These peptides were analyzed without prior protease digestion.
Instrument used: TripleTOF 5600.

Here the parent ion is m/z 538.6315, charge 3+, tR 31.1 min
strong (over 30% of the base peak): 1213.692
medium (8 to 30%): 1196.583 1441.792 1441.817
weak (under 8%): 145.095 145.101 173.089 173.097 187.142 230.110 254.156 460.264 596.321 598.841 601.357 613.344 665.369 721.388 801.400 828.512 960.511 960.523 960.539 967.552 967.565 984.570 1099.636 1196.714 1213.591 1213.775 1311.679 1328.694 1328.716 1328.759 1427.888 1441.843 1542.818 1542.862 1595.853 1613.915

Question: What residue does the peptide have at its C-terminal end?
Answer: The residue is asparagine (N).

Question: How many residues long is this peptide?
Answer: A total of 14 residues.

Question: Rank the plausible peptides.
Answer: ATLDPRSFLLRNPN
Confidence in the match: very high, 99%

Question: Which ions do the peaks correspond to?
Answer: a2 = 145.10 | b2 = 173.09 | y2 = 230.11 | int(PR) = 254.16 | y5-NH3 = 596.32 | y10-NH3 2+ = 598.84 | y5 = 613.34 | y12 2+ = 721.39 | y8 = 960.52 | y9-NH3 = 1099.64 | y10 = 1213.69 | y11-NH3 = 1311.68 | y11 = 1328.72 | y12 = 1441.79 | y13 = 1542.82